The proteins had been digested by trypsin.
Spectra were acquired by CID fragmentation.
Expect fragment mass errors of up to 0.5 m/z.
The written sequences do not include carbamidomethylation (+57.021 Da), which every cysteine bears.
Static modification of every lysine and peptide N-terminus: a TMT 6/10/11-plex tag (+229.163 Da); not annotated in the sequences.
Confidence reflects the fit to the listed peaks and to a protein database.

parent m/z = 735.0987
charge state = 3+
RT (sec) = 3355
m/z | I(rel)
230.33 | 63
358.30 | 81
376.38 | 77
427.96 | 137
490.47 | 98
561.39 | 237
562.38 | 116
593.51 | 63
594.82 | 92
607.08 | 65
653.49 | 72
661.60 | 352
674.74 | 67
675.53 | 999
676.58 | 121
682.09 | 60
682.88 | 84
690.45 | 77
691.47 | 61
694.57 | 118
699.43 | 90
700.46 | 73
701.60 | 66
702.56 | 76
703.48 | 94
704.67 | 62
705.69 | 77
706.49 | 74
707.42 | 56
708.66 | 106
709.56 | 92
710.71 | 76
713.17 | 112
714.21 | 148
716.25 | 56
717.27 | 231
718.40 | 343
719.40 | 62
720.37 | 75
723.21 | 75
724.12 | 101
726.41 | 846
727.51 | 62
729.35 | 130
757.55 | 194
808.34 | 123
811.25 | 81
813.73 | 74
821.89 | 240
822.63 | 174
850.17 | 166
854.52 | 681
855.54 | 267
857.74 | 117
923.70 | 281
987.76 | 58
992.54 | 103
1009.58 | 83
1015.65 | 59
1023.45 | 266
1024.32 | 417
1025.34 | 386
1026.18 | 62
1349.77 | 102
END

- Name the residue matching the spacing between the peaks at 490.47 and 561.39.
  Observed difference: 70.92. Matching residue: alanine (A). Residue mass: 71.04.

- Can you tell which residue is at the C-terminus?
  That is lysine (K).

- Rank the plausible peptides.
  QFGQSSQKPPVAGGK
How sure: 99%

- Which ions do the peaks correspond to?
  376.38: y1 +K; 490.47: y3 +GG; 561.39: y4 +A; 757.55: y6 +PV; 854.52: y7 +P; 427.96: y7(2+); 714.21: y10(2+) +SQK; 850.17: y13(2+) +GQS; 923.70: y14(2+) +F; 358.30: b1 +Q; 690.45: b4 +FGQ; 992.54: b7 +SSQ; 1349.77: b8 +K; 675.53: b8(2+); 724.12: b9(2+) +P; 857.74: b12(2+) +PVA; 821.89: y12(2+) or b11(2+); 729.35: precursor-18(3+); 855.54: y7 iso1

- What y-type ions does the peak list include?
  y1, y3, y4, y6, y7, y10, y13 and y14.

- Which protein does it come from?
  Phosphorylated adapter RNA export protein (PHAX, Q9H814), residues 98 to 112.

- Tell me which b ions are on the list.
  b1, b4, b7, b8, b9 and b12.

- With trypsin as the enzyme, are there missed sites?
  Missed cleavages: none.